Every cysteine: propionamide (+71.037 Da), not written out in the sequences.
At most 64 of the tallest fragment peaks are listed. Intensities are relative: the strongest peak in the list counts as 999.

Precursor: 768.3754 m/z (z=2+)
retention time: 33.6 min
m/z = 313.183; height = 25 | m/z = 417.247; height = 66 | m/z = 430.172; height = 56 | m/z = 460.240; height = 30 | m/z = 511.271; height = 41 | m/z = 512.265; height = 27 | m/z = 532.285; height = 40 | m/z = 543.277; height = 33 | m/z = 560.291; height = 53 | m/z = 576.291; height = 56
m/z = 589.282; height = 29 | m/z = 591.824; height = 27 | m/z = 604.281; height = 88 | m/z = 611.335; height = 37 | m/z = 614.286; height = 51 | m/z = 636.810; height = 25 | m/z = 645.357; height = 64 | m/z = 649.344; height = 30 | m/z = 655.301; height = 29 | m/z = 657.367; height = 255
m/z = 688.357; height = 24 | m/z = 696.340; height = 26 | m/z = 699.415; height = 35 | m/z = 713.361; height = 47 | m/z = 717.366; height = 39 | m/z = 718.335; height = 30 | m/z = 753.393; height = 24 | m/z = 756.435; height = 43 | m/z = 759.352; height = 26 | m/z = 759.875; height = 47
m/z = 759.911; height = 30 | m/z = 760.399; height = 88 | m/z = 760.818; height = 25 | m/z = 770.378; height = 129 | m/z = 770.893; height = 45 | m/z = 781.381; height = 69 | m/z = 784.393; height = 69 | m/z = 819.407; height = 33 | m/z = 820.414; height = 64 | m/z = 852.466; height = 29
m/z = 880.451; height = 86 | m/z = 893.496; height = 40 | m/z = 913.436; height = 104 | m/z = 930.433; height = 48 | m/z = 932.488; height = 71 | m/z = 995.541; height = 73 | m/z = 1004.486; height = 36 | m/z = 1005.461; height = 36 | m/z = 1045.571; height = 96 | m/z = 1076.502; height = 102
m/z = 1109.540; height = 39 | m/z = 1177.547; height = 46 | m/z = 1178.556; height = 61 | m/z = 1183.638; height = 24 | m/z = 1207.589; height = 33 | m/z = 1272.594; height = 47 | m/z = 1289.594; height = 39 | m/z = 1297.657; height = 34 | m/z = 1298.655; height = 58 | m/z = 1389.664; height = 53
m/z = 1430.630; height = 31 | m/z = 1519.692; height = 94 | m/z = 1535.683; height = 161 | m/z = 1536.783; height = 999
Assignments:
417.247 y5
576.291 a5
591.824 y11++
604.281 b5
645.357 y7
649.344 y12++
717.366 b6
759.875 parent-NH3++
819.407 y8
932.488 y9
1004.486 b8
1045.571 y10
1272.594 b12-H2O
1297.657 y12
1389.664 b13
Best hit: THDHLLCLDGGGVK 90%
Mods: only the fixed ones; Molecular formula: C65H106N20O21S; Precursor error: -13.0 ppm; Cleavages seen: 9 of 13; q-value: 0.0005; Protein: 85/88 kDa calcium-independent phospholipase A2 (PLA2G6, O60733); Stretches of unproven order: T1-H2, G10-V13

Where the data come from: The sample under study is from Homo sapiens. Protease for the digest: trypsin. Measurements were performed with timsTOF Pro as the instrument.